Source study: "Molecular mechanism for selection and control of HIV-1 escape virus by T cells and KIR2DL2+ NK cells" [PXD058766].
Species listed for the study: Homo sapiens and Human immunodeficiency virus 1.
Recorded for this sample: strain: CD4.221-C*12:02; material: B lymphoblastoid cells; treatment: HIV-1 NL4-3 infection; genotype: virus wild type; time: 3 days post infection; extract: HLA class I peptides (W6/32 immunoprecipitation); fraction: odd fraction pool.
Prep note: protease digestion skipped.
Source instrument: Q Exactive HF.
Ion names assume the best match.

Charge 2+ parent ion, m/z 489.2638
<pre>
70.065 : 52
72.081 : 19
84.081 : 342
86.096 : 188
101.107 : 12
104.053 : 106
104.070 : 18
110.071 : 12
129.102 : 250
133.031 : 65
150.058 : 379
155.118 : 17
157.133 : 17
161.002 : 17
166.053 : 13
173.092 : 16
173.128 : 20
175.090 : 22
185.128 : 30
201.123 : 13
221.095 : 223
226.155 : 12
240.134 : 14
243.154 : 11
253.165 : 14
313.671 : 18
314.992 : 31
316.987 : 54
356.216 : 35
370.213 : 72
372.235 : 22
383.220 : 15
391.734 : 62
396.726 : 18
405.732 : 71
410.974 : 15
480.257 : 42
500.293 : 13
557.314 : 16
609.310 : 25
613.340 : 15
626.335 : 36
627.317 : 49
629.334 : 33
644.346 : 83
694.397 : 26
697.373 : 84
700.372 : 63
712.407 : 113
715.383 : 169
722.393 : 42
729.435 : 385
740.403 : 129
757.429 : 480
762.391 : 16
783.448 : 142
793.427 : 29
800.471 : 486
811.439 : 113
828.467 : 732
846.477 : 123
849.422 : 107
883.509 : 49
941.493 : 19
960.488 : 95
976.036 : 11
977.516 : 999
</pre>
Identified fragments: {"imm K-NH3": 84.081, "imm L/I": 86.096, "a1+": 101.107, "imm M": 104.053, "y1+": 150.058, "internal-LA-CO": 157.133, "internal-SL-CO": 173.128, "internal-LA": 185.128, "internal-SL": 201.123, "y2+": 221.095, "b6-H2O++": 313.671, "b7-H2O++": 370.213, "b3+": 372.235, "b8-H2O++": 405.732, "precursor-H2O++": 480.257, "b4+": 500.293, "b5+": 557.314, "b6-H2O+": 626.335, "b6-NH3+": 627.317, "b6+": 644.346, "a7+": 729.435, "b7-NH3+": 740.403, "b7+": 757.429, "y7+": 762.391, "a8+": 800.471, "b8-NH3+": 811.439, "b8+": 828.467, "y8+": 849.422, "precursor+": 977.516}
Peptide call: KSRQGSLAM (99%)
Molecular formula: C39H72N14O13S | Calculated monoisotopic mass: 976.5124 Da | Precursor mass error: +0.7 ppm | Backbone bonds with an ion: 8 of 8 | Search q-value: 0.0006 | From protein: Leukosialin (SPN, P16150) | Location: 350-358 | Organism: Homo sapiens